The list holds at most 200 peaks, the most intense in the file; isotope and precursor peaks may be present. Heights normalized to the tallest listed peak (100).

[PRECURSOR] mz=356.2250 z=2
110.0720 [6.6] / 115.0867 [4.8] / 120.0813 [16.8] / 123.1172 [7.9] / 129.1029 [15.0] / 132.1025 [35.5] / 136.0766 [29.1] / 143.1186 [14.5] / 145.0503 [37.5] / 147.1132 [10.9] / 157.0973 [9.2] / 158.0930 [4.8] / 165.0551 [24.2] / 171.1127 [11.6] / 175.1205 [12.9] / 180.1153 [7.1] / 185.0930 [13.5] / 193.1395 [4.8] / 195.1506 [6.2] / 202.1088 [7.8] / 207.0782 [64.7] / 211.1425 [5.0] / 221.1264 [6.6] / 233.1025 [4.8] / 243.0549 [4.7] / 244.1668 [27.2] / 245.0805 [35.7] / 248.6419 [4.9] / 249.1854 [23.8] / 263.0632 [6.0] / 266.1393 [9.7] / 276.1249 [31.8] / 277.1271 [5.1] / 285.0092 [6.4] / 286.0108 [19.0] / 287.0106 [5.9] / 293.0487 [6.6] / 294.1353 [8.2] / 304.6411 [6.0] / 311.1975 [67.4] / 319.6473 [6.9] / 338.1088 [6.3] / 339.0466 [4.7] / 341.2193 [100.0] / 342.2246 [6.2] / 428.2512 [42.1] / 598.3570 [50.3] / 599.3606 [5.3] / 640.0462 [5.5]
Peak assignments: y1-H2O+ = 129.1029 | a2+ = 143.1186 | y1+ = 147.1132 | b2+ = 171.1127 | y2+ = 244.1668 | y3+ = 341.2193 | y3+ 13C = 342.2246 | y4+ = 428.2512 | y6+ = 598.3570 | y6+ 13C = 599.3606
Proposed sequence: LGISPPK (confidence 99%)
Mods: none
Chemical formula: C33H58N8O9
Monoisotopic mass: 710.4327 Da
Protein match: AAA family ATPase (PFDSM3638_04840, A0A5C0XP72)

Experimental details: Sampled organism(s): Pyrococcus furiosus. Protease used: trypsin. The experiment used Q Exactive HF as its mass spectrometer.